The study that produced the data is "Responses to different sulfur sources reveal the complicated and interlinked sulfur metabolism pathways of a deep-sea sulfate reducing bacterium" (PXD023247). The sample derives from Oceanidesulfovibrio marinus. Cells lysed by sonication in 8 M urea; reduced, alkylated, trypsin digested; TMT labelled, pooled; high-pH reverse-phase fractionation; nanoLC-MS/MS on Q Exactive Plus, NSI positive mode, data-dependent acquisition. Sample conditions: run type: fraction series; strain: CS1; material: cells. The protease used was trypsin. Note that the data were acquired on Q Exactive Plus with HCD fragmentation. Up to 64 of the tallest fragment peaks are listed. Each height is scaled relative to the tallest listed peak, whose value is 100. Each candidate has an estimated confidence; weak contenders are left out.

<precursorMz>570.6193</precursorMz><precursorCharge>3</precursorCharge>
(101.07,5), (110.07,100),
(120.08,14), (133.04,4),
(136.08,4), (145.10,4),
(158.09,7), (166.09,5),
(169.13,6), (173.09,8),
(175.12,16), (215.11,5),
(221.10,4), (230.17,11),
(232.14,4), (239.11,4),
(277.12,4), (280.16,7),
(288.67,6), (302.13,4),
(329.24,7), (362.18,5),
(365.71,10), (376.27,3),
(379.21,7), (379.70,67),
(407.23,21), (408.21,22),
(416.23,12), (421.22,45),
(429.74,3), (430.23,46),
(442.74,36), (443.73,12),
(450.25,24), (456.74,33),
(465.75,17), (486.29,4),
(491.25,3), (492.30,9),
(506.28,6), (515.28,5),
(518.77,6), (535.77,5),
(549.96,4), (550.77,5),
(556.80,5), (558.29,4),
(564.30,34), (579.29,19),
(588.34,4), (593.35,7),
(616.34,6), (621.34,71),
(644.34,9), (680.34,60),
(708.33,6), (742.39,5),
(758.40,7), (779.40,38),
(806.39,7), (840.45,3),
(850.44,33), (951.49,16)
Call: [+229.1629]-M[+15.9949]NISDPVSDM[+15.9949]LAR (90%)
PTMs: a TMT 6/10/11-plex tag on the N-terminus, oxidation on M1 and oxidation on M10 | Chemical formula: C67[13C]4H121N18[15N]O25S2 | Matched intensity: 8% | Bonds covered: 5 of 12 | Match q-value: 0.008 | Source protein: Small ribosomal subunit protein uS8 (rpsH, A0A6P1ZCN8) | Order taken from the database: M1-N2, I3-D5, P6-V7, S8-D9, M10-A12
What each peak is:
y1 175.12
y4 506.28
y6 708.33
b2 491.25
b5 806.39
y1-NH3 158.09
y6-CH4SO 644.34
y8-CH4SO 840.45
b5-CH4SO 742.39
intact tag 230.17
Probably co-isolated: [+229.1629]-VYEHTAVTEAFGR (3+, m/z 570.30): y2 232.14, y3 379.21, y4 450.25, b2 492.30, y5 579.29, b3 621.34, y6 680.34, b4 758.40, y7 779.40, y8 850.44, y9 951.49